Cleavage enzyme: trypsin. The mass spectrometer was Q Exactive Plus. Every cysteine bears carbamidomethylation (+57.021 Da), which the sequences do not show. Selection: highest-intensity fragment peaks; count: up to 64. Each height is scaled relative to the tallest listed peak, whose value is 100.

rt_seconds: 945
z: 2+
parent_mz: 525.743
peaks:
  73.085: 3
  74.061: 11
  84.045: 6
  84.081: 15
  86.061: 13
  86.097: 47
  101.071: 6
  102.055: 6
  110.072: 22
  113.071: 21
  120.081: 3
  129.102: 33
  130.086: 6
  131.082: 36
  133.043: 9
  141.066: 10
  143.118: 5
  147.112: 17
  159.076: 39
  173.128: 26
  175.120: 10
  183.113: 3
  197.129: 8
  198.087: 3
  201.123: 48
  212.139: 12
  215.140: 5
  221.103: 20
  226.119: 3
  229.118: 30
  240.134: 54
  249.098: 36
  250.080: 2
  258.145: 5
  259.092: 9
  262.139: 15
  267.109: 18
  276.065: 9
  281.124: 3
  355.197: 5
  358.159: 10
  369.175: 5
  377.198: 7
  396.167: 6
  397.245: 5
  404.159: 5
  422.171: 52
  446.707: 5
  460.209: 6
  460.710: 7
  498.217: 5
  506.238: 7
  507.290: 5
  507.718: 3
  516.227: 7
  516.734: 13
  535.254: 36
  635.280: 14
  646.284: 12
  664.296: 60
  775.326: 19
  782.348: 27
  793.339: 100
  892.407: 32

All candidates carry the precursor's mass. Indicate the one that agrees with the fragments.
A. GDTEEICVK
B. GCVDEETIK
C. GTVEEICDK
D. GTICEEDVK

GTVEEICDK, candidate C. Count the b and y ions that match: 1 for A, 1 for B, 11 for C and 4 for D.

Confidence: 99%
Annotated peaks:
m/z 74.061: imm(T)
m/z 84.045: imm(E-H2O)
m/z 84.081: imm(K-NH3)
m/z 86.097: imm(L/I)
m/z 102.055: imm(E)
m/z 129.102: y1-H2O
m/z 130.086: y1-NH3
m/z 131.082: a2
m/z 133.043: imm(C(cam))
m/z 141.066: b2-H2O
m/z 147.112: y1
m/z 159.076: b2
m/z 173.128: internal-TV-CO
m/z 183.113: internal-TV-H2O
m/z 201.123: internal-TV
m/z 229.118: internal-VE
m/z 240.134: b3-H2O
m/z 258.145: b3
m/z 259.092: internal-EE
m/z 262.139: y2
m/z 276.065: internal-CD
m/z 358.159: internal-VEE
m/z 369.175: b4-H2O
m/z 404.159: y3-H2O
m/z 422.171: y3
m/z 446.707: y7 2+
m/z 498.217: b5-H2O
m/z 516.227: b5
m/z 516.734: precursor-H2O 2+
m/z 535.254: y4
m/z 646.284: y5-H2O
m/z 664.296: y5
m/z 775.326: y6-H2O
m/z 793.339: y6
m/z 892.407: y7
Likely also present: EHFEEAMR, 2+, precursor 524.73. Ions: y1 175.120, b2 267.109, y3 377.198, y4 506.238, y5 635.280, y6 782.348